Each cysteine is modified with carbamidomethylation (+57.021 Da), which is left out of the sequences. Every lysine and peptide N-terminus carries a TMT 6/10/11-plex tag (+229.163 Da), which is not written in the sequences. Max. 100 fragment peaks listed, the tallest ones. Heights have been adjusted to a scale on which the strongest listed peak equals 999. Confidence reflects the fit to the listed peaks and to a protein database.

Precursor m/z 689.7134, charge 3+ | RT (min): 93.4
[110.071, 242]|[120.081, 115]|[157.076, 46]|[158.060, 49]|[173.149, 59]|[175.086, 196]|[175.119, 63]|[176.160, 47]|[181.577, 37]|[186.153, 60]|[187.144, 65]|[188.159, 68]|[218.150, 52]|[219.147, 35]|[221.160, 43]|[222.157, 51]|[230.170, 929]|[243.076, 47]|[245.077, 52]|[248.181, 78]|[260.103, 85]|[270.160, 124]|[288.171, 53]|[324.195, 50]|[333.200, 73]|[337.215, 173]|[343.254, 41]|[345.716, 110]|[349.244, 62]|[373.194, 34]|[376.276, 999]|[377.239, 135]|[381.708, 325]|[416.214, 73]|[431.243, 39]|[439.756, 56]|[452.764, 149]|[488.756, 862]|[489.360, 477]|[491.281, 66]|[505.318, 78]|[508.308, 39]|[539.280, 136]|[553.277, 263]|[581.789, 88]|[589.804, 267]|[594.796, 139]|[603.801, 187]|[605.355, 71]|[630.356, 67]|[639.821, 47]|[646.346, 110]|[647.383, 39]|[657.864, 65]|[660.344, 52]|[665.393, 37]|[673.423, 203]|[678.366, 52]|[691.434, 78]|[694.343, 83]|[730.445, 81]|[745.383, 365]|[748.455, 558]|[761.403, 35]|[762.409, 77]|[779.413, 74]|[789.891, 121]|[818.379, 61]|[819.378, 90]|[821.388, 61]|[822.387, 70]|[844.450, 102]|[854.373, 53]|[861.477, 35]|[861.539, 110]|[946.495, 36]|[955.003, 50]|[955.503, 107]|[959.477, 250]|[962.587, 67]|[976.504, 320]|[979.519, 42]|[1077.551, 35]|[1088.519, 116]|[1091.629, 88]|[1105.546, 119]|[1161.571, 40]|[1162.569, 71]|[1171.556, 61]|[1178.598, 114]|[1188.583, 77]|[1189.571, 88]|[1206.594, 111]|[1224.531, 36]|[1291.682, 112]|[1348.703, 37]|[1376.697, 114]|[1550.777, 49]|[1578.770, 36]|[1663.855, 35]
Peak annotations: 376.276 = y1 | 489.360 = y2 | 691.434 = y3 | 748.455 = y4 | 861.539 = y5 | 962.587 = y6 | 1091.629 = y7 | 377.239 = b1 | 491.281 = b2 | 647.383 = b3 | 324.195 = b3^2+ | 762.409 = b4 | 381.708 = b4^2+ | 861.477 = b5 | 431.243 = b5^2+ | 976.504 = b6 | 488.756 = b6^2+ | 1105.546 = b7 | 553.277 = b7^2+ | 1206.594 = b8 | 603.801 = b8^2+ | 660.344 = b9^2+ | 1376.697 = b10 | 1578.770 = b11 | 789.891 = b11^2+ | 673.423 = y3-H2O | 730.445 = y4-H2O | 630.356 = b3-NH3 | 745.383 = b4-NH3 | 373.194 = b4-NH3^2+ | 844.450 = b5-NH3 | 959.477 = b6-NH3 | 1088.519 = b7-NH3 | 1188.583 = b8-H2O | 1189.571 = b8-NH3 | 594.796 = b8-H2O^2+ | 349.244 = a1 | 1077.551 = a7 | 1178.598 = a8 | 1348.703 = a10 | 1550.777 = a11 | 245.077 = int DE | 260.103 = int GW(ox) | 120.081 = immonium F | 230.170 = tag ion
Interpretation: FNRDVDETIGW(ox)IK - 90%
Modified residues: oxidation on W11
Theoretical neutral mass: 2066.1202 Da
Precursor error: -0.9 ppm
Explained intensity: 67%
Bond coverage: 12 of 12
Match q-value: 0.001
Organism: Mus musculus
Neutral mass: 2066.118 Da
Order not shown by the fragments: none

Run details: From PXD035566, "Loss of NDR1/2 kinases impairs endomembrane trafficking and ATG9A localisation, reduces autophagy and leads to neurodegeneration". The analysed material came from Mus musculus. Conditions of this sample: strain: C57BL/6J background; material: hippocampus; time: postnatal day 20; extract: total proteome (phospho-enrichment flow-through), high-pH reversed-phase fraction; tmt mix: 5 control and 5 Ndr1/2 double knockout hippocampi; fraction: high-pH fraction 4. enzyme=trypsin. Spectra were acquired by HCD fragmentation; the instrument was Orbitrap Eclipse.